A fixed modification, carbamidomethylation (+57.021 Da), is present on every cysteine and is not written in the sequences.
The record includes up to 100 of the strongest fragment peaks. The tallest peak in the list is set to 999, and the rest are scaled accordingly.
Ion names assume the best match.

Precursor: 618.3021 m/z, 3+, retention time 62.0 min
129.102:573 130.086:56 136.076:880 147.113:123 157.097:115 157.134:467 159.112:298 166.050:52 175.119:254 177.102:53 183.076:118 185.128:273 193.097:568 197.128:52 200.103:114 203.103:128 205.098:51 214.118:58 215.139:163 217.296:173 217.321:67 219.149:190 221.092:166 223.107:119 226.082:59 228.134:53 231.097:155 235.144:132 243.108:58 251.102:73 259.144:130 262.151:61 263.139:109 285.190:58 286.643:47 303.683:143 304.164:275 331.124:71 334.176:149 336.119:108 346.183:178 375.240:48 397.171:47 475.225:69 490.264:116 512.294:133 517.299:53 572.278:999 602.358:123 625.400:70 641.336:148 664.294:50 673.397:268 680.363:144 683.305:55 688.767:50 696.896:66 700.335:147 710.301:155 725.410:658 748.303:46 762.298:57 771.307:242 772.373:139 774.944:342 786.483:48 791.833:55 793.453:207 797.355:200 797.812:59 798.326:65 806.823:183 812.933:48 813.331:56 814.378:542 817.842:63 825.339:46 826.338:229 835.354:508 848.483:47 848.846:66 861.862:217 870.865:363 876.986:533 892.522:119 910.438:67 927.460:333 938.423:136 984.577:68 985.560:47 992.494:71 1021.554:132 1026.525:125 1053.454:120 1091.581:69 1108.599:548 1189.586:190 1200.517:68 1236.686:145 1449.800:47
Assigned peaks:
* 572.278 = y5
* 136.076 = imm Y
* 193.097 = a2
* 814.378 = y7
* 927.460 = y8
* 175.119 = y1
* 797.355 = y7-NH3
* 1189.586 = y10
* 346.183 = y3
* 221.092 = b2
* 334.176 = int. GIY
* 700.335 = y6
* 1026.525 = y9
* 490.264 = int. YVIN
* 336.119 = b3
* 331.124 = int. DSAG
* 475.225 = y4
* 910.438 = y8-NH3
* 683.305 = y6-NH3
* 664.294 = b7
* 286.643 = y5(2+)
Candidate sequences:
1) GYDSAGIYVINQPENGR (90%)
Error: +5.0 ppm
Intensity explained: 31%
Backbone bonds with an ion: 11 of 16
Protein: Glutamine--fructose-6-phosphate aminotransferase [isomerizing] (glmS, Q8DTY0)
Residues: 28-44
Order not shown by the fragments: G1-Y2, S4-I7, N15-G16

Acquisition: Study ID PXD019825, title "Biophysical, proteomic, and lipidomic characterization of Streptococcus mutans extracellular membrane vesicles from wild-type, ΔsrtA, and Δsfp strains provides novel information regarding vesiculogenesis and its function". Organism: Streptococcus mutans serotype C. Conditions of this sample: material: cytoplasmic membrane; medium: Terleckyj defined medium; genotype: wild type. Digestion enzyme: trypsin. Run on Q Exactive HF.